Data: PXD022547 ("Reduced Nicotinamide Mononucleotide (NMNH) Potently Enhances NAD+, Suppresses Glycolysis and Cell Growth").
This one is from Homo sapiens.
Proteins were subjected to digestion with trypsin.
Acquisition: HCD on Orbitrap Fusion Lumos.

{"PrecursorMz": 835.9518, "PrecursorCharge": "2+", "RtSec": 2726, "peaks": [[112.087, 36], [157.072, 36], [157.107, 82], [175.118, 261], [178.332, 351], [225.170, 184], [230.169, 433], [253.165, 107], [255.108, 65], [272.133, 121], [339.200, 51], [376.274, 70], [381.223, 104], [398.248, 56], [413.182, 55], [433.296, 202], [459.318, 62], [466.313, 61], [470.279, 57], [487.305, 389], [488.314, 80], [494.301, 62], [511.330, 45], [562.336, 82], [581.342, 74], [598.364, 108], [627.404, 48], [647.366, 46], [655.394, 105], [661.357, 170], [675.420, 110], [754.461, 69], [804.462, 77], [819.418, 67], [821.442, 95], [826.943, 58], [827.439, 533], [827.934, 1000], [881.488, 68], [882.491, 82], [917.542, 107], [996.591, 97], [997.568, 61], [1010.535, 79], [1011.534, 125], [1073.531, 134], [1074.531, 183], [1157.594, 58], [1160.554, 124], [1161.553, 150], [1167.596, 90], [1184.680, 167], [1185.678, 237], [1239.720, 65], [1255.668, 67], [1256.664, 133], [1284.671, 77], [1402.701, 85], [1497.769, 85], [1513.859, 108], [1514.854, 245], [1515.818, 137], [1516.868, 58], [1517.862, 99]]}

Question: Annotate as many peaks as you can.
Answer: 112.087 (immonium R-NH3) | 157.107 (y1-H2O) | 175.118 (y1) | 253.165 (b2-NH3) | 272.133 (y2-NH3) | 381.223 (b3-NH3) | 398.248 (b3) | 413.182 (internal PWE) | 494.301 (b4-NH3) | 511.330 (b4) | 581.342 (b5-NH3) | 598.364 (b5) | 661.357 (y6) | 826.943 (prec-H2O^2+) | 827.439 (prec-NH3^2+) | 827.934 (prec-NH3^2+ isotope) | 881.488 (b7) | 1010.535 (b8) | 1073.531 (y9) | 1160.554 (y10) | 1161.553 (y10 isotope) | 1497.769 (y13-NH3)

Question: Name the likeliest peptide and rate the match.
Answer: RLQLSPWESSVVNR 99%

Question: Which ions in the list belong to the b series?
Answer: b3, b4, b5, b7 and b8.

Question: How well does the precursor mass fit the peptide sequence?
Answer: Calculated m/z: 835.9523; error: -0.6 ppm.

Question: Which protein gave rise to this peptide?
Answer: Ensconsin (MAP7, Q14244), residues 215 to 228.